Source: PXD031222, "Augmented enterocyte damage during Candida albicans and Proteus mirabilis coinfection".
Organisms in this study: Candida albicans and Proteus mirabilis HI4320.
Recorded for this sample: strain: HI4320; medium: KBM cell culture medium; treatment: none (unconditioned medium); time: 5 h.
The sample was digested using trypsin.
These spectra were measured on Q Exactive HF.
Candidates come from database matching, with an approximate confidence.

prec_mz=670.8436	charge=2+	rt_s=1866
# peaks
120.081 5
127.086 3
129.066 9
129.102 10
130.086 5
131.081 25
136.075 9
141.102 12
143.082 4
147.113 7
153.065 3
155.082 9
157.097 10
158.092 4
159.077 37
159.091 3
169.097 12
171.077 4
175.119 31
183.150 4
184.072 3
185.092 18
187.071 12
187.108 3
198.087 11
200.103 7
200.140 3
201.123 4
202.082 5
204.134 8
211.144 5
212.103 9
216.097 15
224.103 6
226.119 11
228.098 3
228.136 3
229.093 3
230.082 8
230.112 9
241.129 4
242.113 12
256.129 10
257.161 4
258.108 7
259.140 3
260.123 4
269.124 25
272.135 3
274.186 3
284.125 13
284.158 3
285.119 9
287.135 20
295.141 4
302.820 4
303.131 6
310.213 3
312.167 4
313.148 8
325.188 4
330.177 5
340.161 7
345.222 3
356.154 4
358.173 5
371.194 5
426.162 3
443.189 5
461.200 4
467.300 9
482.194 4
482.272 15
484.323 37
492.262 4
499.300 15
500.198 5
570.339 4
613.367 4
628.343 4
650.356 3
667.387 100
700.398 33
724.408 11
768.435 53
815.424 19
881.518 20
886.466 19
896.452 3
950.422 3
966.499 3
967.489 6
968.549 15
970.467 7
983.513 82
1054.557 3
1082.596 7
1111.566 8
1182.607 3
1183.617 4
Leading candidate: SAAGAPADSEPLVR - confident, 99%
Modifications: none
Theoretical neutral mass: 1339.6732 Da
Share of listed intensity explained: 43%
Cleavages seen: 11 of 13
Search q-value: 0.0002
Protein match: Arginine--tRNA ligase (argS, B4ETN5)
Termini: one end was not made by the enzyme
Interpreted peaks: 983.513: y9, 159.077: b2, 484.323: y4, 700.398: y6, 175.119: y1, 131.081: a2, 269.124: b4-18, 287.135: b4, 815.424: y7, 886.466: y8, 284.125: int(PAD), 226.119: int(GAP), 212.103: b3-18, 230.112: b3, 467.300: y4-17, 1111.566: y11, 340.161: b5-18, 200.103: int(AAG), 500.198: int(PADSE), 358.173: b5, 330.177: a5, 492.262: y9^2+, 1183.617: y12 iso1, 257.161: y2-17, 613.367: y5, 158.092: y1-17, 274.186: y2, 1182.607: y12, 966.499: y9-17, 1054.557: y10, 259.140: a4, 310.213: int(PLV)